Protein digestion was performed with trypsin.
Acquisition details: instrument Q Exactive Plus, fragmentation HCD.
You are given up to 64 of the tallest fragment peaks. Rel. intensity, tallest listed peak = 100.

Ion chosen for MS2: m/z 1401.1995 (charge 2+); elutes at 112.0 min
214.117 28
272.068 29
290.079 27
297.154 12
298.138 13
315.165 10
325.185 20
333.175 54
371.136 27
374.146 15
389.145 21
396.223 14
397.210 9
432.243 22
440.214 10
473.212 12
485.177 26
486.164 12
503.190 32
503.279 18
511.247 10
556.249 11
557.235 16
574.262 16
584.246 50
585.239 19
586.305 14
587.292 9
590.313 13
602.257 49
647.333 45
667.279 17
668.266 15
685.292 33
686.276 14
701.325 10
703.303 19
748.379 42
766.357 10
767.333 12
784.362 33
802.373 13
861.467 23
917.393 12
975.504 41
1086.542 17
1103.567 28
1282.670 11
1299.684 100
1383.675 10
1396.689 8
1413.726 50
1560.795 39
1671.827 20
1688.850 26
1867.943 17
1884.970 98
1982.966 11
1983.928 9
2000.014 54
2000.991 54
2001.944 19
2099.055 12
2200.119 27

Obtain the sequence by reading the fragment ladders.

Precursor neutral mass is 2800.384 Da (m/z 1401.1995, charge state 2+).

The y series is read from the C-terminus and starts from water plus a proton (19.018):
y(n) 333.175: +314.157 = tentatively K + W, or Q + W, order unknown
y(n) 432.243: +99.068 = V
y(n) 503.279: +71.036 = A
y(n) 590.313: +87.034 = S
y(n) 647.333: +57.020 = G
y(n) 748.379: +101.046 = T
y(n) 861.467: +113.088 = L/I
y(n) 975.504: +114.037 = N
y(n) 1103.567: +128.063 = Q
y(n) 1299.684: +196.117 = tentatively P + V, order unknown
y(n) 1413.726: +114.042 = N
y(n) 1560.795: +147.069 = F
y(n) 1688.850: +128.055 = Q
y(n) 1884.970: +196.120 = tentatively P + V, order unknown
y(n) 2000.014: +115.044 = D
y(n) 2200.119: +200.105 = tentatively L/I + S, or T + V, order unknown
The whole peptide (MH+) lies 601.27 above the last y ion, matching a stretch of undetermined residues

b ions read from the N-terminal end; the starting point is a proton (1.007):
b2 290.079: +289.072 = tentatively C(+57.02) + E, order unknown
b3 389.145: +99.066 = V
b4 503.190: +114.045 = N
b5 602.257: +99.067 = V
b6 703.303: +101.046 = T
b7 802.373: +99.070 = V
b8 917.393: +115.020 = D

Putting the steps together: [289.072 Da]VNVTVD[196.120 Da]QFN[196.117 Da]QNLTGSAV[314.157 Da]. This is not a full sequence. Mass does not tell L from I, so L stands for either.

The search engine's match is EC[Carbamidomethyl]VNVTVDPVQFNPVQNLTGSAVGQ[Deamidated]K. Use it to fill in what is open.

289.072 Da is EC[Carbamidomethyl], whose residues add up to 289.073.
196.120 Da is PV, whose residues add up to 196.121.
196.117 Da is PV, whose residues add up to 196.121.
314.157 Da is GQ[Deamidated]K, whose residues add up to 314.159.
Calculated mass 2800.370 Da; observed 2800.384 Da.

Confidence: strong
Annotation: y13 = 1299.684, y18 = 1884.970, y3 = 333.175, y19 = 2000.014, b5-H2O = 584.246, y14 = 1413.726, b5 = 602.257, y7 = 647.333, y8 = 748.379, y10 = 975.504, y15 = 1560.795, b7-H2O = 784.362, b6-H2O = 685.292, b4 = 503.190, b2-H2O = 272.068, y11 = 1103.567, internal-VN = 214.117, b2 = 290.079, y21 = 2200.119, b3-H2O = 371.136, b4-H2O = 485.177, y16 = 1688.850, y9 = 861.467, y4 = 432.243, b3 = 389.145, y16-NH3 = 1671.827, internal-PVQ = 325.185, b6 = 703.303, y5 = 503.279, y11-NH3 = 1086.542, y18-NH3 = 1867.943, a5 = 574.262, internal-C[Carbamidomethyl]VN = 374.146, b6-NH3 = 686.276, b7 = 802.373, y6 = 590.313, y20 = 2099.055, b4-NH3 = 486.164, b8 = 917.393, internal-C[Carbamidomethyl]VNV = 473.212, y19-NH3 = 1982.966, y3-H2O = 315.165, internal-DPVQ = 440.214, y14-NH3 = 1396.689